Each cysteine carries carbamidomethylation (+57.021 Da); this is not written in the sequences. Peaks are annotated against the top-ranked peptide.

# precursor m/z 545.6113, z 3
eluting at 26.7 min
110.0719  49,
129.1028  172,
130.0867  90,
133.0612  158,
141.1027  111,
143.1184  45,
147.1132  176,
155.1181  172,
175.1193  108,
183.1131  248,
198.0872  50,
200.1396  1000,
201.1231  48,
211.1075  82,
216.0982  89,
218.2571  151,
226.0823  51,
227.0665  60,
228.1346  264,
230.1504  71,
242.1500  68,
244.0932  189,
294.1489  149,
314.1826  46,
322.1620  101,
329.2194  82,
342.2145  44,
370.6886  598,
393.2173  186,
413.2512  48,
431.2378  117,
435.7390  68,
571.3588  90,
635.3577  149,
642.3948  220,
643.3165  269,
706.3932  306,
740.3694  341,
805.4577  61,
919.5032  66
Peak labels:
m/z 147.1132: y1
m/z 294.1489: y2
m/z 393.2173: y3
m/z 635.3577: y4
m/z 706.3932: y5
m/z 805.4577: y6
m/z 919.5032: y7
m/z 228.1346: b2
m/z 129.1028: y1-H2O
m/z 130.0867: y1-NH3
m/z 230.1504: y2-CH4SO
m/z 329.2194: y3-CH4SO
m/z 571.3588: y4-CH4SO
m/z 642.3948: y5-CH4SO
m/z 211.1075: b2-NH3
m/z 200.1396: a2
m/z 413.2512: internal VAK[+114.0429]
Top hit: NLDQSGTNVAK[+114.0429]VM[+15.9949]K
Confidence in the match: firm, 99%
Mods: a diglycine remnant of ubiquitin on K11 and oxidation on M13
Elemental formula: C66H115N21O25S
Calculated monoisotopic mass: 1633.8094 Da
Share of listed intensity explained: 50%
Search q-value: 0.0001
From protein: Apolipoprotein L2 (APOL2, Q9BQE5)
Location: 183-196
Protein's organism: Homo sapiens

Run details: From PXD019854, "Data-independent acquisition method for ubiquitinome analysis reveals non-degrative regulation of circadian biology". The biological source of the sample is Homo sapiens. Experimental condition: strain: U2OS; material: cells; treatment: MG132 (proteasome inhibitor); dose: 10 µM; time: 4 h; medium: DMEM with 10% fetal bovine serum; extract: diGly (K-ε-GG) antibody enrichment; fraction: pool P1. Proteins were cut into peptides with trypsin. The instrument in this experiment was Q Exactive; ions were fragmented by HCD.